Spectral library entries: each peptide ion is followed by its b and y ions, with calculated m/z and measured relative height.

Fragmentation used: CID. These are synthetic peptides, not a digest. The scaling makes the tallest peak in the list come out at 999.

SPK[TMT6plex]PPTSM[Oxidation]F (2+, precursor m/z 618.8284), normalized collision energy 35
m=313.122 h=60 y2
m=400.154 h=30 y3
m=419.255 h=30 b6 2+
m=462.771 h=50 b7 2+
m=501.201 h=40 y4
m=526.786 h=100 y7 2+
m=536.289 h=350 b8 2+
m=542.350 h=979 b3
m=575.312 h=160 y8 2+
m=598.254 h=60 y5
m=639.403 h=20 b4
m=695.307 h=999 y6
m=837.503 h=20 b6
m=924.535 h=60 b7
m=1052.565 h=20 y7

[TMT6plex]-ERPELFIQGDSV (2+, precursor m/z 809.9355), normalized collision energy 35
m=359.213 h=30 b1
m=501.285 h=40 b6 2+
m=505.225 h=20 y5
m=515.314 h=30 b2
m=557.827 h=60 b7 2+
m=621.856 h=220 b8 2+
m=650.367 h=70 b9 2+
m=707.880 h=999 b10 2+
m=741.409 h=50 b4
m=751.396 h=190 b11 2+
m=765.378 h=10 y7
m=854.493 h=40 b5
m=1001.562 h=70 b6
m=1104.557 h=10 y10
m=1114.646 h=90 b7
m=1242.704 h=40 b8
m=1260.658 h=40 y11

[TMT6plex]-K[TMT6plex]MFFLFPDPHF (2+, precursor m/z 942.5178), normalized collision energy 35
m=303.145 h=40 y2
m=400.198 h=370 y3
m=563.348 h=60 b5 2+
m=587.428 h=40 b1
m=612.278 h=100 y5
m=636.883 h=170 b6 2+
m=685.409 h=10 b7 2+
m=718.469 h=20 b2
m=742.922 h=829 b8 2+
m=759.346 h=100 y6
m=791.449 h=20 b9 2+
m=859.978 h=390 b10 2+
m=865.537 h=70 b3
m=872.430 h=20 y7
m=1012.605 h=80 b4
m=1019.499 h=20 y8
m=1125.689 h=170 b5
m=1272.758 h=480 b6
m=1297.607 h=20 y10
m=1484.838 h=999 b8
m=1581.890 h=20 b9

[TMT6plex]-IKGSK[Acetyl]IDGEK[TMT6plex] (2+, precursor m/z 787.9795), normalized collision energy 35
m=343.254 h=699 b1
m=376.276 h=999 y1
m=471.349 h=10 b2
m=505.318 h=619 y2
m=507.313 h=30 b7 2+
m=528.371 h=30 b3
m=535.824 h=20 b8 2+
m=552.809 h=20 y8 2+
m=562.340 h=100 y3
m=600.345 h=190 b9 2+
m=615.403 h=10 b4
m=616.856 h=20 y9 2+
m=677.367 h=20 y4
m=960.556 h=20 y6
m=1013.619 h=120 b7
m=1070.641 h=509 b8
m=1104.610 h=30 y8
m=1199.683 h=480 b9
m=1232.705 h=779 y9

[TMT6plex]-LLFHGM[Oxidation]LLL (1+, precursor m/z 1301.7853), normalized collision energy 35
m=456.338 h=50 b2
m=603.407 h=100 b3
m=699.386 h=50 y6
m=740.466 h=200 b4
m=797.487 h=70 b5
m=846.454 h=40 y7
m=944.523 h=110 b6
m=959.538 h=60 y8
m=1057.607 h=240 b7
m=1170.691 h=999 b8

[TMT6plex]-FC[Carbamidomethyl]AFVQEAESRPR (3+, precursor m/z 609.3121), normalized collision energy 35
m=175.119 h=30 y1
m=258.156 h=729 y4 2+
m=272.172 h=290 y2
m=322.677 h=10 y5 2+
m=358.196 h=509 y6 2+
m=377.239 h=90 b1
m=422.717 h=70 y7 2+
m=428.273 h=70 y3
m=486.746 h=120 y8 2+
m=515.305 h=170 y4
m=536.281 h=80 y9 2+
m=537.269 h=400 b2
m=644.347 h=110 y5
m=645.333 h=110 y11 2+
m=715.385 h=220 y6
m=725.349 h=250 y12 2+
m=755.375 h=999 b4
m=777.882 h=639 b11 2+
m=826.409 h=350 b12 2+
m=844.427 h=140 y7
m=854.443 h=529 b5
m=972.486 h=80 y8
m=982.502 h=130 b6
m=1071.554 h=20 y9
m=1111.544 h=180 b7
m=1182.582 h=30 b8
m=1311.624 h=180 b9
m=1398.656 h=20 b10

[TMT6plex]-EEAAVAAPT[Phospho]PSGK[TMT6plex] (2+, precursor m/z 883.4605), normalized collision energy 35
m=359.213 h=60 b1
m=376.276 h=999 y1
m=433.297 h=80 y2
m=488.255 h=70 b2
m=520.329 h=20 y3
m=559.292 h=60 b3
m=617.382 h=819 y4
m=630.330 h=150 b4
m=639.836 h=20 y11 2+
m=729.398 h=350 b5
m=798.396 h=140 y5
m=800.435 h=330 b6
m=871.472 h=490 b7
m=895.449 h=60 y6
m=966.486 h=70 y7
m=968.525 h=30 b8
m=1037.523 h=80 y8
m=1136.591 h=10 y9
m=1207.629 h=20 y10
m=1278.666 h=20 y11
m=1390.645 h=20 b12

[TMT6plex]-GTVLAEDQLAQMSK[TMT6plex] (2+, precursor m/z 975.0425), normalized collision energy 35
m=487.308 h=40 b3
m=594.348 h=27 y3
m=600.392 h=27 b4
m=675.350 h=27 y10 2+
m=800.472 h=27 b6
m=1034.587 h=999 y7
m=1043.557 h=373 b8
m=1149.614 h=466 y8
m=1156.641 h=413 b9
m=1227.678 h=360 b10
m=1278.656 h=413 y9
m=1349.693 h=546 y10
m=1355.737 h=306 b11
m=1462.777 h=386 y11
m=1486.777 h=186 b12
m=1561.846 h=120 y12
m=1573.809 h=133 b13
m=1662.893 h=40 y13